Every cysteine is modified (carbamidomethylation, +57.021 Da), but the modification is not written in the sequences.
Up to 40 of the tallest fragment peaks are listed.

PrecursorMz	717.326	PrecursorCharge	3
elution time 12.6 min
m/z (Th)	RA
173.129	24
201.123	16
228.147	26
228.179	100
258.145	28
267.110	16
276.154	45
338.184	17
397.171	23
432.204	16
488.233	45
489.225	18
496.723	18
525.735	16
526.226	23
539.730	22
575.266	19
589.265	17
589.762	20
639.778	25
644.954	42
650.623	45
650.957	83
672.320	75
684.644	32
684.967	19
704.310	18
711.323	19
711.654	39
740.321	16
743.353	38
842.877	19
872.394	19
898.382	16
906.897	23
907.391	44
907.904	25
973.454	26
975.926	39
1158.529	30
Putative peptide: VTHETSAHEGQTEAPSPDEK (99%)
PTMs: none | Molecular formula: C88H136N26O37 | Explained intensity: 67% | Backbone bonds with an ion: 11 of 19 | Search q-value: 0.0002 | Neutral mass: 2148.956 Da
Explained peaks: y(18)+++ isotope at 650.957, y(6)+ at 672.320, y(2)+ at 276.154, y(4)+ at 488.233, y(18)+++ at 650.623, y(17)++ isotope at 907.391, parent-NH3+++ at 711.654, y(7)+ at 743.353, y(11)+ at 1158.529, y(2)-H2O+ at 258.145, y(9)+ at 973.454, b(12)++ at 639.778, a(2)+ at 173.129, internal PSPD at 397.171, y(17)++ at 906.897, b(11)++ isotope at 589.762, y(5)+ at 575.266, y(8)+ at 872.394, parent-H2O+++ at 711.323, b(9)++ at 496.723, b(13)++ at 704.310, b(11)++ at 589.265, b(3)+ at 338.184, y(17)-NH3++ at 898.382, b(8)++ at 432.204, b(2)+ at 201.123, internal HE at 267.110

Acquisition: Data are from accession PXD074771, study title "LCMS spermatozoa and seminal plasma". Organism(s): Equus caballus. The digest was prepared with trypsin. Fragmentation: HCD; instrument: Q Exactive HF.